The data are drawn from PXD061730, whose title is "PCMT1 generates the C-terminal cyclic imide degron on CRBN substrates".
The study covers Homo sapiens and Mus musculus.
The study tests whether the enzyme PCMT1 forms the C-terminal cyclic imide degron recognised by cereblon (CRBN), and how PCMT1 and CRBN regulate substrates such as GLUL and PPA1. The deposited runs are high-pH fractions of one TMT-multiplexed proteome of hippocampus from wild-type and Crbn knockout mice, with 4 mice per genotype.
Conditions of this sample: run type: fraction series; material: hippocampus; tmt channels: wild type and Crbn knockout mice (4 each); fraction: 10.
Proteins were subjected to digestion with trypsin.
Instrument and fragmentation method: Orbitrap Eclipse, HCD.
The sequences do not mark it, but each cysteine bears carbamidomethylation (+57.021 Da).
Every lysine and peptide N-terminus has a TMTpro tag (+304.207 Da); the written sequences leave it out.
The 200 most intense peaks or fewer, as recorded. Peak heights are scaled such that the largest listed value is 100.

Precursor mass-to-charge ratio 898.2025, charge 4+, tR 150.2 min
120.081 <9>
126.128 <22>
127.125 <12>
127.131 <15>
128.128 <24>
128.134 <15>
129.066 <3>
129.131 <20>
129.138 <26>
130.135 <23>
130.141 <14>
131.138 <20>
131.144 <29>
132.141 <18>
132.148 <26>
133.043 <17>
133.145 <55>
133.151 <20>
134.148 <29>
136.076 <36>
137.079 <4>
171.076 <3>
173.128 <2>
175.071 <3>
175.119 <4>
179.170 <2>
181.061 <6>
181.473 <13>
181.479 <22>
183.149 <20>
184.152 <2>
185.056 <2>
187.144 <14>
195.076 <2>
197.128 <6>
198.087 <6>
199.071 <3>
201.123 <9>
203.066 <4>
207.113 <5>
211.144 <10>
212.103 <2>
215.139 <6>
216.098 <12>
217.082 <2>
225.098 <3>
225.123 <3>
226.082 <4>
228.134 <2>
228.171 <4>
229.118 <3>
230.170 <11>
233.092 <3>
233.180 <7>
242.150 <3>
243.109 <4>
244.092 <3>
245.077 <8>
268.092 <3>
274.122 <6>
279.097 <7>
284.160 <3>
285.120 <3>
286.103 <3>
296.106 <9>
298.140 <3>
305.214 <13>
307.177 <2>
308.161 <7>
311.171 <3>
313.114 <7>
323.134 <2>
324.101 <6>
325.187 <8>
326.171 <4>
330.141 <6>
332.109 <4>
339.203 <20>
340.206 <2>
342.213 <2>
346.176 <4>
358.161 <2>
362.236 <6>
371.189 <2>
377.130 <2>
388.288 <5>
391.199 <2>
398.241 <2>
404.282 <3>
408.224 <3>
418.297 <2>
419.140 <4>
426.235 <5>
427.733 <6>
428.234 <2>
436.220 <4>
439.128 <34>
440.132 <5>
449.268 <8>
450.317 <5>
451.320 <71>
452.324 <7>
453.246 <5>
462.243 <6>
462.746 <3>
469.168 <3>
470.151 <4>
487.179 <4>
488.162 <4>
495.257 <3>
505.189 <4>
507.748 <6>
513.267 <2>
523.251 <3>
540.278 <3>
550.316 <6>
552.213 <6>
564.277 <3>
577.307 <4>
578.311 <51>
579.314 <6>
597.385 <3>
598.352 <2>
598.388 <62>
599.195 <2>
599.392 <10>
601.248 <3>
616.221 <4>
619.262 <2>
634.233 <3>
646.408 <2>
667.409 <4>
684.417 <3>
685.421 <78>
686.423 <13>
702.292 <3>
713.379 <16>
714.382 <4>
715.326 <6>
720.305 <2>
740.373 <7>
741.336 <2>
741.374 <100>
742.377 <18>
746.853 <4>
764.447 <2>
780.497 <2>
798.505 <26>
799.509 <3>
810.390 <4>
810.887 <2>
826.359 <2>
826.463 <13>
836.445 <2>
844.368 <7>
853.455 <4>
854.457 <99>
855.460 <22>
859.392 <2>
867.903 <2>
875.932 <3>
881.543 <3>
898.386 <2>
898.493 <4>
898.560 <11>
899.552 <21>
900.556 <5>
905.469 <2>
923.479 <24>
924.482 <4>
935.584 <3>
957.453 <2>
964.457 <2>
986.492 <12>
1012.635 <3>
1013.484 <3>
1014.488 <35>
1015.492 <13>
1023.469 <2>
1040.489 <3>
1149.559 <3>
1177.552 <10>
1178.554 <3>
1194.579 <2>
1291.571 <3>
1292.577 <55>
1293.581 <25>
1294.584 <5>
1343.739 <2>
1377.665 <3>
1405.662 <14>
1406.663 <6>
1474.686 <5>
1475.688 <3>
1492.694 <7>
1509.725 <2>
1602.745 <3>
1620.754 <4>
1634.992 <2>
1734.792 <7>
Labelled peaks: 120.081: F immonium, 126.128: reporter, 127.125: reporter, 127.131: reporter, 128.128: reporter, 128.134: reporter, 129.131: reporter, 129.138: reporter, 130.135: reporter, 130.141: reporter, 131.138: reporter, 131.144: reporter, 132.141: reporter, 132.148: reporter, 133.043: C(cam) immonium, 133.145: reporter, 133.151: reporter, 134.148: reporter, 136.076: Y immonium, 137.079: Y immonium isotope, 173.128: internal LS-CO, 175.071: internal SS, 183.149: internal PI-CO, 184.152: internal PI-CO isotope, 185.056: internal SD-H2O, 187.144: internal IT-CO, 197.128: internal IT-H2O, 198.087: internal SQ-H2O, 199.071: internal SE-H2O, 201.123: internal LS, 203.066: internal SD, 211.144: internal PI, 212.103: internal NP, 215.139: internal IT, 216.098: internal SQ, 217.082: internal SE, 229.118: internal DL, 242.150: internal IQ, 243.109: internal QN, 245.077: internal DE, 274.122: internal LC, 279.097: internal YD, 296.106: internal CY-CO, 305.214: tag ion, 324.101: internal CY, 325.187: internal NPI, 330.141: internal SQN, 332.109: internal SDE, 339.203: internal PIQ, 340.206: internal PIQ isotope, 358.161: internal DEI, 362.236: b1, 377.130: internal SSSD, 419.140: internal SSDE, 426.235: internal PIQS, 439.128: internal CYD, 440.132: internal CYD isotope, 449.268: b2, 451.320: y1, 452.324: y1 isotope, 453.246: internal QNPI, 513.267: internal PIQSS, 550.316: a3, 552.213: internal LCYD, 578.311: b3, 579.314: b3 isotope, 598.388: y2, 599.392: y2 isotope, 667.409: y3-H2O, 685.421: y3, 686.423: y3 isotope, 713.379: a4, 714.382: a4 isotope, 741.374: b4, 742.377: b4 isotope, 780.497: y4-H2O, 798.505: y4, 799.509: y4 isotope, 826.463: a5, 836.445: b5-H2O, 854.457: b5, 855.460: b5 isotope, 881.543: y5-H2O, 986.492: a6, 1012.635: y6, 1014.488: b6, 1015.492: b6 isotope, 1149.559: a7, 1177.552: b7, 1178.554: b7 isotope, 1292.577: b8, 1293.581: b8 isotope, 1294.584: b8 2nd isotope, 1343.739: y9, 1377.665: a9, 1405.662: b9, 1406.663: b9 isotope, 1474.686: b10-H2O, 1475.688: b10-H2O isotope, 1492.694: b10, 1602.745: b11-H2O, 1620.754: b11, 1734.792: b12
Interpretation: GSEYLCYDLSQNPIQSSSDEITLSFK
Match confidence: 99%
Modifications: only the fixed ones
Mass error: +0.5 ppm
Explained intensity: 79%
Backbone bonds with an ion: 18 of 25
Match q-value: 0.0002
Measured neutral mass: 3588.781 Da
Residues the ladder does not order: P13-S17, S18-E20, I21-T22